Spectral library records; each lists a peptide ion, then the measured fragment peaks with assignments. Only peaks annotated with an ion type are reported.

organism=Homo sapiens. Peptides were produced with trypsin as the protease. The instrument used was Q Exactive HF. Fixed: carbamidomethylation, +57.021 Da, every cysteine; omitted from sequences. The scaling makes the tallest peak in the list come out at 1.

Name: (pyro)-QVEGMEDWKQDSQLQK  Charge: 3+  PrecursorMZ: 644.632
183.113(1.000) = a2
397.173(0.403) = b4
211.108(0.401) = b2
796.875(0.393) = y13 2+
187.072(0.303) = EG internal
580.809(0.302) = y9 2+
702.843(0.278) = y11 2+
846.432(0.264) = y7
147.113(0.256) = y1
638.319(0.181) = y10 2+
603.347(0.173) = y5
159.092(0.173) = immonium W
718.377(0.171) = y6
693.839(0.164) = y11-H2O 2+
275.172(0.135) = y2
258.145(0.133) = y2-NH3
340.151(0.125) = b3
852.393(0.125) = y14-H2O 2+
974.535(0.125) = y8
487.768(0.120) = y8 2+
861.393(0.119) = y14 2+
388.256(0.114) = y3
829.406(0.114) = y7-NH3
768.361(0.097) = y12 2+
257.162(0.084) = y2-H2O
572.294(0.067) = y9-NH3 2+
189.070(0.066) = GM internal
315.183(0.062) = WK internal
Confidence: almost certain